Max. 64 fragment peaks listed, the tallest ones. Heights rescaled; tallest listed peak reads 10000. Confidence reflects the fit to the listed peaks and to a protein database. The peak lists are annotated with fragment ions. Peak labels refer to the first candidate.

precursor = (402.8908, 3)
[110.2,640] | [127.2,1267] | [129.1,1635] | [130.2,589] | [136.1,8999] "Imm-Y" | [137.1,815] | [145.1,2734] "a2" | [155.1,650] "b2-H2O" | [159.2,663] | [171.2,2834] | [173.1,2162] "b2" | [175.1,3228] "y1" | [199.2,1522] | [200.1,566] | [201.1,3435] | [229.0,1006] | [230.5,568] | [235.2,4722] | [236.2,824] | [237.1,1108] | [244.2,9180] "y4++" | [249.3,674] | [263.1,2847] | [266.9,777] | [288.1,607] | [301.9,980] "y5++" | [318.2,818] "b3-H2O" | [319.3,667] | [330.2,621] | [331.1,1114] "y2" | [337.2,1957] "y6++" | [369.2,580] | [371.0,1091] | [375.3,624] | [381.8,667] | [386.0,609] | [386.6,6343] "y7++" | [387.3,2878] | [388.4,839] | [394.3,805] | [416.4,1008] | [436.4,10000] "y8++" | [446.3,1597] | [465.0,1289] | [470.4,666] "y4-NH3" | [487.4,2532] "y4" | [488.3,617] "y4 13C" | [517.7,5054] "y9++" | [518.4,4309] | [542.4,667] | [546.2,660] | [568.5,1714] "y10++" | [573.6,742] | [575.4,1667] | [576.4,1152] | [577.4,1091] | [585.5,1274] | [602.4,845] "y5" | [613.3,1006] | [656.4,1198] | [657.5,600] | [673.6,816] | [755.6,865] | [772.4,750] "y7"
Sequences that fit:
- ATYVVADVGRR: very high
Mods: none
Calculated mass: 1205.6517 Da
Error: -0.9 ppm
Matched intensity: 52%
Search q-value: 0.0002
Precursor neutral mass: 1205.651 Da
Stretches of unproven order: V8-G9

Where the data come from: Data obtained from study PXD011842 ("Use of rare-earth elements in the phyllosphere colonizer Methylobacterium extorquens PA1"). The sample material stems from Methylorubrum extorquens PA1. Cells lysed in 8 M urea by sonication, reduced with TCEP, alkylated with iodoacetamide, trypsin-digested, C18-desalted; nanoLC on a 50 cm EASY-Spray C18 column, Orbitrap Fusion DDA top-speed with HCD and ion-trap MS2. The protease here was trypsin. Instrument = Orbitrap Fusion; fragmentation = HCD. MS2 resolution: low (0.5 m/z tolerance).